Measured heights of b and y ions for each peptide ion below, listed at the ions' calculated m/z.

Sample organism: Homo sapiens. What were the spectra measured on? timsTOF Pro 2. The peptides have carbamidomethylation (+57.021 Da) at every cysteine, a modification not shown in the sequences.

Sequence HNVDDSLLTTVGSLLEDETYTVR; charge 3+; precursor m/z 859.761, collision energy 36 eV
x=375.235 relInt=860 label=y3
x=391.177 relInt=999 label=b7²⁺
x=447.719 relInt=969 label=b8²⁺
x=538.298 relInt=336 label=y4
x=598.301 relInt=732 label=b11²⁺
x=626.812 relInt=890 label=b12²⁺
x=639.346 relInt=485 label=y5
x=670.328 relInt=880 label=b13²⁺
x=741.378 relInt=504 label=y13²⁺
x=883.416 relInt=346 label=y7
x=894.432 relInt=811 label=b8
x=995.479 relInt=297 label=b9
x=1012.458 relInt=376 label=y8
x=1096.527 relInt=356 label=b10
x=1125.542 relInt=218 label=y9
x=1195.595 relInt=485 label=b11

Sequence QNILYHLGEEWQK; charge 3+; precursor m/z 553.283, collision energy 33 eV
x=356.193 relInt=494 label=b3
x=461.251 relInt=253 label=y3
x=513.754 relInt=635 label=y8²⁺
x=590.293 relInt=400 label=y4
x=595.285 relInt=376 label=y9²⁺
x=651.828 relInt=394 label=y10²⁺
x=708.370 relInt=317 label=y11²⁺
x=776.357 relInt=999 label=y6
x=889.441 relInt=223 label=y7
x=1026.500 relInt=212 label=y8
x=1189.564 relInt=264 label=y9

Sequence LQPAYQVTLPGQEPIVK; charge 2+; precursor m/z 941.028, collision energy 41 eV
x=339.203 relInt=619 label=b3
x=456.318 relInt=594 label=y4
x=573.303 relInt=607 label=b5
x=701.362 relInt=999 label=b6
x=770.441 relInt=253 label=y7
x=800.430 relInt=126 label=b7
x=867.493 relInt=999 label=y8
x=901.478 relInt=468 label=b8
x=980.578 relInt=670 label=y9
x=1081.625 relInt=303 label=y10
x=1168.636 relInt=670 label=b11
x=1180.694 relInt=519 label=y11
x=1308.752 relInt=531 label=y12
x=1639.905 relInt=278 label=y15

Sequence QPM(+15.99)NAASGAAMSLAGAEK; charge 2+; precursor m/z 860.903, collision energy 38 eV
x=475.251 relInt=535 label=y5
x=558.234 relInt=999 label=b5
x=588.335 relInt=289 label=y6
x=629.271 relInt=430 label=b6
x=675.367 relInt=359 label=y7
x=806.408 relInt=491 label=y8
x=844.362 relInt=482 label=b9
x=877.445 relInt=324 label=y9
x=948.482 relInt=648 label=y10
x=1005.503 relInt=438 label=y11
x=1092.535 relInt=526 label=y12
x=1163.573 relInt=298 label=y13
x=1574.694 relInt=193 label=b17

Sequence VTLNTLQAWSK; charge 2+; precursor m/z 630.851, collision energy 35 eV
x=234.145 relInt=617 label=y2
x=420.224 relInt=650 label=y3
x=428.250 relInt=203 label=b4
x=491.261 relInt=853 label=y4
x=529.298 relInt=162 label=b5
x=619.320 relInt=999 label=y5
x=642.382 relInt=804 label=b6
x=732.404 relInt=406 label=y6
x=833.452 relInt=569 label=y7
x=947.495 relInt=723 label=y8
x=1060.579 relInt=390 label=y9
x=1161.626 relInt=552 label=y10

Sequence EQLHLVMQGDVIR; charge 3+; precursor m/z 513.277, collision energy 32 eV
x=258.108 relInt=382 label=b2
x=288.203 relInt=251 label=y2
x=371.193 relInt=303 label=b3
x=387.271 relInt=826 label=y3
x=409.713 relInt=377 label=y7²⁺
x=426.226 relInt=340 label=b7²⁺
x=490.255 relInt=288 label=b8²⁺
x=502.298 relInt=309 label=y4
x=508.251 relInt=424 label=b4
x=559.320 relInt=549 label=y5
x=621.336 relInt=251 label=b5
x=687.378 relInt=999 label=y6
x=720.404 relInt=319 label=b6
x=818.419 relInt=398 label=y7
x=851.444 relInt=47 label=b7
x=917.487 relInt=199 label=y8
x=1030.571 relInt=152 label=y9
x=1167.630 relInt=439 label=y10

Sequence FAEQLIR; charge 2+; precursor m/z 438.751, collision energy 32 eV
x=219.113 relInt=293 label=b2
x=401.287 relInt=271 label=y3
x=529.346 relInt=386 label=y4
x=658.388 relInt=451 label=y5
x=729.425 relInt=999 label=y6

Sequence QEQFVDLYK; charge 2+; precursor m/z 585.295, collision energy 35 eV
x=258.108 relInt=999 label=b2
x=310.176 relInt=704 label=y2
x=423.260 relInt=760 label=y3
x=538.287 relInt=726 label=y4
x=637.356 relInt=942 label=y5
x=784.424 relInt=965 label=y6
x=912.483 relInt=965 label=y7